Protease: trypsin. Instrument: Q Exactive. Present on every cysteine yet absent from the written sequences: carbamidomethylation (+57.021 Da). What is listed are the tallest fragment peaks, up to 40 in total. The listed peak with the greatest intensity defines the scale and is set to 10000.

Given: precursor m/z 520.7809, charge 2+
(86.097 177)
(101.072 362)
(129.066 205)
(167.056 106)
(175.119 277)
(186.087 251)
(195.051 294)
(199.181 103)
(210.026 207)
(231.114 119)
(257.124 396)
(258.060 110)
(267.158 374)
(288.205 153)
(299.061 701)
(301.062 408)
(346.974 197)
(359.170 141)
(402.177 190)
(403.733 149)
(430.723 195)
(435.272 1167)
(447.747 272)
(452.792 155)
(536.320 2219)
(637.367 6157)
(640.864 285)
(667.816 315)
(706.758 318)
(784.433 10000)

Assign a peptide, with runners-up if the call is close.
1) AGQFTTFIR 99%

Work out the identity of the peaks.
{"175.119": "y1", "288.205": "y2", "435.272": "y3", "536.320": "y4", "637.367": "y5", "784.433": "y6", "129.066": "b2", "257.124": "b3", "447.747": "y7-H2O^2", "101.072": "a2", "186.087": "internal-GQ", "86.097": "immonium L/I"}